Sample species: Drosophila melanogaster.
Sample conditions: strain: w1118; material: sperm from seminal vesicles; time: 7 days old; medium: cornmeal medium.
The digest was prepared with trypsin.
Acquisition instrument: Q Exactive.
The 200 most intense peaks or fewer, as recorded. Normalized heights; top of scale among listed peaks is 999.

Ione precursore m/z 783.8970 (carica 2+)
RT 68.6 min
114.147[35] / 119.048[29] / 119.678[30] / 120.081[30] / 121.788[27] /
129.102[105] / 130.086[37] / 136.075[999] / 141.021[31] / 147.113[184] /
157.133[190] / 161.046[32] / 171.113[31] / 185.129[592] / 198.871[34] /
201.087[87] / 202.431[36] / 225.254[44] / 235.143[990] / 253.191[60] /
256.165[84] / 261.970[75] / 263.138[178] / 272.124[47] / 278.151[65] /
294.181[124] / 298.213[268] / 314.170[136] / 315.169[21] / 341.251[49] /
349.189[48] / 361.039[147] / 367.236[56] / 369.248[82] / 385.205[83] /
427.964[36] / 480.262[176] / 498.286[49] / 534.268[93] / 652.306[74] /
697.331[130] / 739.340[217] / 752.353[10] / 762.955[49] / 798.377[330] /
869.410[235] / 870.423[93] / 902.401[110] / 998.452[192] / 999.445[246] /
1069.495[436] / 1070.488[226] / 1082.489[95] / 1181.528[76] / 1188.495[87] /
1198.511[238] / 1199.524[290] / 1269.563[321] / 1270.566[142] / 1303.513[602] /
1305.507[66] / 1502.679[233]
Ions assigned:
m/z 147.11: y1
m/z 278.15: y2
m/z 349.19: y3
m/z 534.27: y5
m/z 697.33: y6
m/z 798.38: y7
m/z 869.41: y8
m/z 998.45: y9
m/z 1069.50: y10
m/z 1269.56: y12
m/z 185.13: b2
m/z 298.21: b3
m/z 369.25: b4
m/z 498.29: b5
m/z 129.10: y1-H2O
m/z 130.09: y1-NH3
m/z 1181.53: y11-NH3
m/z 157.13: a2
m/z 341.25: a4
m/z 201.09: internal AE
m/z 256.17: internal ALA
m/z 272.12: internal AEA
m/z 314.17: internal LAE
m/z 385.21: internal ALAE
m/z 136.08: imm Y
m/z 1270.57: y12 iso1
Proposed peptides:
* LALAEAEATYNAAMK: very strong, 99%
Mods: none
Calculated monoisotopic mass: 1565.7759 Da
Precursor error: +2.2 ppm
Matched intensity: 51%
Protein: Dynein axonemal heavy chain 7 (Dhc36C, A0A6H2EJG3)
Position in protein: 2802-2816
Stretches of unproven order: L1-A2, N11-A12